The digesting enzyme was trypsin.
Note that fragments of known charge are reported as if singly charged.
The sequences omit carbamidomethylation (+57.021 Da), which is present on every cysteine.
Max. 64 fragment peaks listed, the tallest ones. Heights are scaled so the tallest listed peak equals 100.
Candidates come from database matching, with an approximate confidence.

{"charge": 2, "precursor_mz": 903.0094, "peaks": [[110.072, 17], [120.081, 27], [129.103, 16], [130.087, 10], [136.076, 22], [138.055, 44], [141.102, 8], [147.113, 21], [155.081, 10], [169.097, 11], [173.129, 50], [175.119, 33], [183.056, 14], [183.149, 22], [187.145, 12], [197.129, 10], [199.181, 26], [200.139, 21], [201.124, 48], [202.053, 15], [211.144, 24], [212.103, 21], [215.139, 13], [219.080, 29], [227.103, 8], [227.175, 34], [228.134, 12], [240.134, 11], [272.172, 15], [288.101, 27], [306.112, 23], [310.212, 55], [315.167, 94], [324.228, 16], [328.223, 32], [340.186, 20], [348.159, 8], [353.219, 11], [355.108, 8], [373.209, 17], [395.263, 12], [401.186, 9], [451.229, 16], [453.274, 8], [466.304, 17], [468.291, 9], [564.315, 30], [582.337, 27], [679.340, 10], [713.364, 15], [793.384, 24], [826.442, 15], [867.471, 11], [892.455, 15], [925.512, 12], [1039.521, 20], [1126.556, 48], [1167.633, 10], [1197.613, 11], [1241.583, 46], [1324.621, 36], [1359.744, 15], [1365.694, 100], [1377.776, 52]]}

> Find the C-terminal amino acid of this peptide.
Residue: lysine (K).

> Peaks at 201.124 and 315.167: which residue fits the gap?
The separation is 114.043, consistent with asparagine (N) at residue mass 114.043.

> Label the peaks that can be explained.
mz,ion
147.113,y1
713.364,y6
826.442,y7
925.512,y8
1167.633,y10
1377.776,y12
201.124,b2
315.167,b3
129.103,y1-H2O
130.087,y1-NH3
173.129,a2
324.228,internal LPL
340.186,internal PLE
453.274,internal LPLE
110.072,imm(H)

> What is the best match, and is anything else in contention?
SINLPLEIVLNHSEVK (very strong, 99%)

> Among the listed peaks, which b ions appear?
b2 and b3.

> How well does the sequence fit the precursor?
Computed m/z 903.0120, giving -2.9 ppm error.